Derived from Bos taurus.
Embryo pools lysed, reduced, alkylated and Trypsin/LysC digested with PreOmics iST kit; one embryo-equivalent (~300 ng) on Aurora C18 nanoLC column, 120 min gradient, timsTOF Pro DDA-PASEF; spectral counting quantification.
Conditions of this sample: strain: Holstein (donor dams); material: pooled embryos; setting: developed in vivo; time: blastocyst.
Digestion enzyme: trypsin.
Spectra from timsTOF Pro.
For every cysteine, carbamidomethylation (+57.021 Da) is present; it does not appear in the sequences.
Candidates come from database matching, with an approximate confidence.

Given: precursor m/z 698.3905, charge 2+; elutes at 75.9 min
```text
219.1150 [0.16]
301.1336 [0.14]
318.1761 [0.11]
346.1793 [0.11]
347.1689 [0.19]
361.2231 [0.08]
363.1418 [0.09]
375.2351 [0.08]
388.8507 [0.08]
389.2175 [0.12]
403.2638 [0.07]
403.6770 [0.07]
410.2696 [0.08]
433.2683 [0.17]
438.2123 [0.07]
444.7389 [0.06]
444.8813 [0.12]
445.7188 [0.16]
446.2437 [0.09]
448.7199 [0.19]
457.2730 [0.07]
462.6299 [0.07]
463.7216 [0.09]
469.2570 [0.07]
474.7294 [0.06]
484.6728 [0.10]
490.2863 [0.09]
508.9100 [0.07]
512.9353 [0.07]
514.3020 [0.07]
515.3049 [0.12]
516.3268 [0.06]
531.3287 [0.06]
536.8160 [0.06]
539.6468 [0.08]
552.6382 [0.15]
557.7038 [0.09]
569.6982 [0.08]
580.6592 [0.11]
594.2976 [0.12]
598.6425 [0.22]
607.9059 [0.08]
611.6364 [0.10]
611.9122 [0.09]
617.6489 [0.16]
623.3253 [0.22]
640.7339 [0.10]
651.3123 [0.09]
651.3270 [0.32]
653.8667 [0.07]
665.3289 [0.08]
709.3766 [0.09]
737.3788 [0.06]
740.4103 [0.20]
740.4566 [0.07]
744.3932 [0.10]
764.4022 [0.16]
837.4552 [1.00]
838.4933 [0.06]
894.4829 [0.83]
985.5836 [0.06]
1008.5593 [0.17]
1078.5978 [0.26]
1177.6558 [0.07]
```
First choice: AFVALGPPWGGVPK (confident)
Monoisotopic mass: 1394.7711 Da; Precursor mass error: -3.3 ppm; Explained intensity: 36%; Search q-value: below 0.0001; Protein match: Lysosomal phospholipase A and acyltransferase (PLA2G15, Q8WMP9); Residues whose order the peaks leave open: A1-F2, P8-W9, G10-K14
Interpreted peaks:
```text
219.1150 [0.16] [b2]
301.1336 [0.14] [?]
318.1761 [0.11] [b3]
346.1793 [0.11] [?]
347.1689 [0.19] [?]
361.2231 [0.08] [a4]
363.1418 [0.09] [?]
375.2351 [0.08] [?]
388.8507 [0.08] [?]
389.2175 [0.12] [b4]
403.2638 [0.07] [?]
403.6770 [0.07] [?]
410.2696 [0.08] [?]
433.2683 [0.17] [?]
438.2123 [0.07] [int(GPPW)]
444.7389 [0.06] [?]
444.8813 [0.12] [?]
445.7188 [0.16] [?]
446.2437 [0.09] [?]
448.7199 [0.19] [?]
457.2730 [0.07] [y5]
462.6299 [0.07] [?]
463.7216 [0.09] [?]
469.2570 [0.07] [?]
474.7294 [0.06] [?]
484.6728 [0.10] [?]
490.2863 [0.09] [?]
508.9100 [0.07] [?]
512.9353 [0.07] [?]
514.3020 [0.07] [?]
515.3049 [0.12] [?]
516.3268 [0.06] [?]
531.3287 [0.06] [?]
536.8160 [0.06] [?]
539.6468 [0.08] [?]
552.6382 [0.15] [?]
557.7038 [0.09] [?]
569.6982 [0.08] [?]
580.6592 [0.11] [?]
594.2976 [0.12] [int(PPWGGV)]
598.6425 [0.22] [?]
607.9059 [0.08] [?]
611.6364 [0.10] [?]
611.9122 [0.09] [?]
617.6489 [0.16] [?]
623.3253 [0.22] [?]
640.7339 [0.10] [?]
651.3123 [0.09] [?]
651.3270 [0.32] [?]
653.8667 [0.07] [?]
665.3289 [0.08] [?]
709.3766 [0.09] [?]
737.3788 [0.06] [?]
740.4103 [0.20] [y7]
740.4566 [0.07] [?]
744.3932 [0.10] [?]
764.4022 [0.16] [?]
837.4552 [1.00] [y8]
838.4933 [0.06] [?]
894.4829 [0.83] [y9]
985.5836 [0.06] [?]
1008.5593 [0.17] [?]
1078.5978 [0.26] [y11]
1177.6558 [0.07] [y12]
```